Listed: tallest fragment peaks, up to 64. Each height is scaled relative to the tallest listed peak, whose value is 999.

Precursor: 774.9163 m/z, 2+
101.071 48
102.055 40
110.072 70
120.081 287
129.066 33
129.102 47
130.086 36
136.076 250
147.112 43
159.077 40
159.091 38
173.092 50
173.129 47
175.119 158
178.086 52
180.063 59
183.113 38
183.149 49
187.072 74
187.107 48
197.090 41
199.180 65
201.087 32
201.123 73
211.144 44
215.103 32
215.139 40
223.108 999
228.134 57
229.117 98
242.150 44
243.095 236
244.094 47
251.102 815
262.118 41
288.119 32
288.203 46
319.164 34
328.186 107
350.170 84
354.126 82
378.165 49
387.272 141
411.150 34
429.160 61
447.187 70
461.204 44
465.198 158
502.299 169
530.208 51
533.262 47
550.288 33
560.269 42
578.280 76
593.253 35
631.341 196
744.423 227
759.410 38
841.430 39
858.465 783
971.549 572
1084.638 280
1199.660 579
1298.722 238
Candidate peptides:
  SYVDLLNLEDVLR (0.99)
Calculated mass: 1547.8195 Da
Error: -1.0 ppm
Backbone bonds with an ion: 11 of 12
Order not fixed by the main ion series: S1-Y2
Ions assigned:
175.119 → y1
288.203 → y2
387.272 → y3
502.299 → y4
631.341 → y5
744.423 → y6
858.465 → y7
971.549 → y8
1084.638 → y9
1199.660 → y10
1298.722 → y11
251.102 → b2
350.170 → b3
465.198 → b4
578.280 → b5
447.187 → b4-H2O
560.269 → b5-H2O
223.108 → a2
550.288 → a5
187.107 → int VD-CO
201.123 → int DL-CO
215.103 → int VD
228.134 → int LN
229.117 → int DL
328.186 → int VDL
378.165 → int YVD
102.055 → Imm-E
136.076 → Imm-Y

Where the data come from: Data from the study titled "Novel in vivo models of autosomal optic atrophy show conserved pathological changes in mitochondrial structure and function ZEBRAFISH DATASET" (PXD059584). Sample species: Danio rerio. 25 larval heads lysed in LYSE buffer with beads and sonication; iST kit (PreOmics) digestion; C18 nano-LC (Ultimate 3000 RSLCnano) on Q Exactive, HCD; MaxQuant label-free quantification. Sample conditions: material: larval heads. Protease used: trypsin. MS used: Q Exactive. Peaks come from MaxQuant's processed lists, in which most multiply charged fragments are given as 1+.